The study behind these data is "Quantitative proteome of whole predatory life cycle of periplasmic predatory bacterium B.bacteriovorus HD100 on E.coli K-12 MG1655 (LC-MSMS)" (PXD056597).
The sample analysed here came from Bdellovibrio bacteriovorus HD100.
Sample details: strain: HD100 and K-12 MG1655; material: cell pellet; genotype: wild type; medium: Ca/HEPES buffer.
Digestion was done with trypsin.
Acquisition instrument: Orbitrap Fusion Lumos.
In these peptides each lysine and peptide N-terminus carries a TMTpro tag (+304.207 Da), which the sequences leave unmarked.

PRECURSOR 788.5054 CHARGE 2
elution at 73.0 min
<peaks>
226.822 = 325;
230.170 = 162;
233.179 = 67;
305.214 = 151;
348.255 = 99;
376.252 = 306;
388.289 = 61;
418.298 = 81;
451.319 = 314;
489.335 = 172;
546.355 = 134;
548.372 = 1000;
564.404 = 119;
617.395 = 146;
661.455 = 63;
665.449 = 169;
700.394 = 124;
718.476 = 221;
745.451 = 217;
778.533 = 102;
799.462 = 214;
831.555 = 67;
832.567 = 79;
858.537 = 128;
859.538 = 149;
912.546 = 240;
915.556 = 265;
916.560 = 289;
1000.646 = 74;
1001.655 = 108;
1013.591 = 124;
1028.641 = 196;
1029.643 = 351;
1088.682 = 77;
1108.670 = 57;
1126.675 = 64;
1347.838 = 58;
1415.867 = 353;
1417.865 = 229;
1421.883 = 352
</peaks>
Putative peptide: ALGAQLGLPK
Probability correct: 0.99
Theoretical neutral mass: 1575.0005 Da | Cleavages seen: 9 of 9 | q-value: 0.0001 | From protein: GMP synthase [glutamine-hydrolyzing] (guaA, Q6MLD2) | Location: 367-376 | Taxon: Bdellovibrio bacteriovorus
Marked peaks:
| m/z | ion |
|---|---|
| 451.319 | y1 |
| 548.372 | y2 |
| 661.455 | y3 |
| 718.476 | y4 |
| 831.555 | y5 |
| 376.252 | b1 |
| 489.335 | b2 |
| 546.355 | b3 |
| 617.395 | b4 |
| 745.451 | b5 |
| 858.537 | b6 |
| 915.556 | b7 |
| 1028.641 | b8 |
| 1108.670 | b9-17 |
| 348.255 | a1 |
| 1000.646 | a8 |
| 305.214 | whole tag |
| 916.560 | b7 isotope |